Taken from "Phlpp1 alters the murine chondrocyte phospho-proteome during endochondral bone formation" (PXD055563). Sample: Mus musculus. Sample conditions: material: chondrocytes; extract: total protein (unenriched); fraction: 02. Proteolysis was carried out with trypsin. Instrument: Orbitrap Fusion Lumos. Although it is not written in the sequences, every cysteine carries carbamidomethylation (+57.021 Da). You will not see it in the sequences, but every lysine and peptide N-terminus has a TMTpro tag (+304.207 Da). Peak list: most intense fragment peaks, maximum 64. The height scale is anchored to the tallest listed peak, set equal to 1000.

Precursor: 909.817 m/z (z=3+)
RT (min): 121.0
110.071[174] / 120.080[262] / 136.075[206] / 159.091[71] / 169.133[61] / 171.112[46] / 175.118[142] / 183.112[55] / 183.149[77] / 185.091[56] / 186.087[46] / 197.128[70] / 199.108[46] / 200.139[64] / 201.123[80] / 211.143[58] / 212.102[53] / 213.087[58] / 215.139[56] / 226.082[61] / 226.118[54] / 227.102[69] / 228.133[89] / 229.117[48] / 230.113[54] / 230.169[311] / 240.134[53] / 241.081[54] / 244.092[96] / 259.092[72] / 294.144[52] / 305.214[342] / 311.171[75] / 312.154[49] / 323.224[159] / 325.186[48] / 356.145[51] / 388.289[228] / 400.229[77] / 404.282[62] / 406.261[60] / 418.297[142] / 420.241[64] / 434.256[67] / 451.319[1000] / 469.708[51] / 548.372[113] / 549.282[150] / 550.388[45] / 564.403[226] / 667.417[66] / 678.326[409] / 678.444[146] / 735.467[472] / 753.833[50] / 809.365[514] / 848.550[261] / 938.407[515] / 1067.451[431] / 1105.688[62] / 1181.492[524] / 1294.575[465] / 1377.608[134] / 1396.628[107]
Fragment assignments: 451.319 (y1 +K), 564.403 (y2 +L), 678.444 (y3 +N), 735.467 (y4 +G), 848.550 (y5 +L), 1105.688 (y8 +GSI), 434.256 (b1 +E), 549.282 (b2 +D), 678.326 (b3 +E), 809.365 (b4 +M), 938.407 (b5 +E), 1067.451 (b6 +E), 1181.492 (b7 +N), 1294.575 (b8 +L), 1377.608 (b9-H2O), 406.261 (a1), 171.112 (LG internal), 183.112 (SI-H2O internal), 197.128 (LT-H2O internal), 200.139 (NL-CO internal), 201.123 (SI internal), 212.102 (TQ-H2O internal), 215.139 (LT internal), 226.082 (EN-H2O internal), 228.133 (NL internal), 230.113 (TQ internal), 241.081 (EE-H2O internal), 244.092 (EN internal), 259.092 (EE internal), 305.214 (intact tag)
Peptide call: EDEMEENLTQVGSILGNLK
Certainty: 99%
Modified residues: only the fixed ones
Calculated mass: 2726.4294 Da
Explained intensity: 67%
Backbone bonds with an ion: 14 of 18
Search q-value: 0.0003
Organism: Mus musculus
Order taken from the database: T9-V11, G12-I14